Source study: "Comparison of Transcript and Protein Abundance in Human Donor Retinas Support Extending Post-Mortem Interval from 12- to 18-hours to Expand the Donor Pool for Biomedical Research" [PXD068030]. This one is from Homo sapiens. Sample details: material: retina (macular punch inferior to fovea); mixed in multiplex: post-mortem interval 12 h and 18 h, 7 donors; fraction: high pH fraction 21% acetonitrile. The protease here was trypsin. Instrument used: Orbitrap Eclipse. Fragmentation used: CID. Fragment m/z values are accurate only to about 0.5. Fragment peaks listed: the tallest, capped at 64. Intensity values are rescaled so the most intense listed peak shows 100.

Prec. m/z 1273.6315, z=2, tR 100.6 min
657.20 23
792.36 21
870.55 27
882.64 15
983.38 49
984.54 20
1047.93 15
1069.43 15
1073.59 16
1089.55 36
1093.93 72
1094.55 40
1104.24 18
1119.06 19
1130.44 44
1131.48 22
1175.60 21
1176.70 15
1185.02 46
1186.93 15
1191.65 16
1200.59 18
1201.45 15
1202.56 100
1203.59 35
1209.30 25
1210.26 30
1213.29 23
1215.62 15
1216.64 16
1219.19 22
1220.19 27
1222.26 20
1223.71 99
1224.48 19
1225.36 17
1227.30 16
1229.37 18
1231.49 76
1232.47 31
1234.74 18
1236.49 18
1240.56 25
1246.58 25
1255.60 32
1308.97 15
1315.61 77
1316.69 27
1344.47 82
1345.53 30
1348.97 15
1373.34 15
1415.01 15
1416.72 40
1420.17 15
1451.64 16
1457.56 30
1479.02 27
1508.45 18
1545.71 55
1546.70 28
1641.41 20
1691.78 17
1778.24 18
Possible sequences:
1. [+304.2071]-ELANDELILTFGADDVVC[+47.9847]TR (confidence 35%)
Observed mass: 2545.248 Da
Peak labels: 983.38 y_9, 984.54 y_9 isotope, 1089.55 b_7, 1130.44 y_10, 1131.48 y_10 isotope, 1202.56 b_8, 1203.59 b_8 isotope, 1231.49 y_11, 1232.47 y_11 isotope, 1315.61 b_9, 1316.69 b_9 isotope, 1344.47 y_12, 1345.53 y_12 isotope, 1416.72 b_10, 1457.56 y_13, 1545.71 b_11-H2O, 1546.70 b_11-H2O isotope, 1691.78 b_13